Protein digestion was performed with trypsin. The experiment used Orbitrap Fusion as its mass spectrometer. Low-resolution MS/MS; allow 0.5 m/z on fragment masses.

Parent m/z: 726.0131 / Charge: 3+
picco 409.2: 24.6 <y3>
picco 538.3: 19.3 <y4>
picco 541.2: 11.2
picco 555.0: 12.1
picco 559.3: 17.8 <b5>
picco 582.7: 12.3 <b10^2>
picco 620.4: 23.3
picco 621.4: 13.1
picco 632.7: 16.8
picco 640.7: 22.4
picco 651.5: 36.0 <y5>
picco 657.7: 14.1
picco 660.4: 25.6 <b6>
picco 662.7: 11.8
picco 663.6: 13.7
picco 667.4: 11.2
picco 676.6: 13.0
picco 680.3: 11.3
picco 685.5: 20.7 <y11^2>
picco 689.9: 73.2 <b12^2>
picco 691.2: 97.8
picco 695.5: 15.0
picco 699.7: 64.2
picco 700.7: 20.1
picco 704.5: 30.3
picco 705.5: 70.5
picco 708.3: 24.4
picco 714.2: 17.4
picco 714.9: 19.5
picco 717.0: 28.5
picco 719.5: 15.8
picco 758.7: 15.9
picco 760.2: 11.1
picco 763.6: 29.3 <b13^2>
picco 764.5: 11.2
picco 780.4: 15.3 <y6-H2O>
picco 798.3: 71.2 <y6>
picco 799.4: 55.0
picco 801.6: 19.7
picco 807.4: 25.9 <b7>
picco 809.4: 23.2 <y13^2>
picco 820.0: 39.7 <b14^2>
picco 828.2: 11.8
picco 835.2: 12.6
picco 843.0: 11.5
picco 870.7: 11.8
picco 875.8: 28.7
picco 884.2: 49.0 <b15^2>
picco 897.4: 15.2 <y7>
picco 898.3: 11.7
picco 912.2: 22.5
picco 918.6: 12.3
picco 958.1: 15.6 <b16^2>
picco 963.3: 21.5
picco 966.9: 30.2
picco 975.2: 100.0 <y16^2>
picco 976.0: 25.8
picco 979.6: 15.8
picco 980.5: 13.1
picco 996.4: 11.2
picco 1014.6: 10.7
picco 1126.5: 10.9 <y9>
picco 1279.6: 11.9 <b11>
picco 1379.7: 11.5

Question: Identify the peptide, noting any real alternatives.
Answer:
1. VQPSFTFENNDVFLEFDK (confident, 99%)

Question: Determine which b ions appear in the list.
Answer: b5, b6, b7, b10, b11, b12, b13, b14, b15 and b16.

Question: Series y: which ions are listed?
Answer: y3, y4, y5, y6, y7, y9, y11, y13 and y16.

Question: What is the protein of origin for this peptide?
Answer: Glucose-1-phosphate adenylyltransferase subunit GlgD (glgD, A0AAC9QTD6), residues 155 to 172.